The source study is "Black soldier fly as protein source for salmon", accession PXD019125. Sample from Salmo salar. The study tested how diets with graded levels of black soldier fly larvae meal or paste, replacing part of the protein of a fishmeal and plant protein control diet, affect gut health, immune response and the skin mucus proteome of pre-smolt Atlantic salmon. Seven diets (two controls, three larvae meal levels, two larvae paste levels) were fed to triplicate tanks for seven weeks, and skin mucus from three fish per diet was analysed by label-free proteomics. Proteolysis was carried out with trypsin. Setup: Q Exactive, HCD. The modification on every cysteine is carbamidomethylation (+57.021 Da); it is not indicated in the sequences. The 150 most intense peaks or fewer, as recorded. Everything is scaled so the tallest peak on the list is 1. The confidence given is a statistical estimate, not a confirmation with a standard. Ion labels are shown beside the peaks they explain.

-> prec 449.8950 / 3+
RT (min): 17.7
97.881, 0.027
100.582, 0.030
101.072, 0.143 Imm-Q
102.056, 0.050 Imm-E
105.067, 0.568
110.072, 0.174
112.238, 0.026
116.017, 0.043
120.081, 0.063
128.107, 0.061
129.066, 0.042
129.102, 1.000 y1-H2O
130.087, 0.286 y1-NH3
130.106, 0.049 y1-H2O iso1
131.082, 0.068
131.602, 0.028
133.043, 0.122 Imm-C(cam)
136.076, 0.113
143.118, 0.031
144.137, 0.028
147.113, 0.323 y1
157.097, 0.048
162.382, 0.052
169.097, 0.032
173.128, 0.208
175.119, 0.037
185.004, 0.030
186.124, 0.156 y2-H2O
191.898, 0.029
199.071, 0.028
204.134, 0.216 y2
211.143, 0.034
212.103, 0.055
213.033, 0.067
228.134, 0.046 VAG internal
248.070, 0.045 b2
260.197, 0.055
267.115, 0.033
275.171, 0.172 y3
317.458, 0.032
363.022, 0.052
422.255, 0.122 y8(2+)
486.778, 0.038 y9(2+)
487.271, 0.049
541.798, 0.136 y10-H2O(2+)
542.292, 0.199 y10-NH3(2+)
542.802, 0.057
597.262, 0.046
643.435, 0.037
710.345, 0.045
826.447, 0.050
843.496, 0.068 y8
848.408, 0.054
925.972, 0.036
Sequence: SCQEAERLVAGK - high, 99%
Mods: only the fixed ones; Molecular formula: C54H94N18O20S; Explained intensity: 56%; Bond coverage: 6 of 11; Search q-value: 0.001; Order not fixed by the main ion series: S1-C2, A5-V9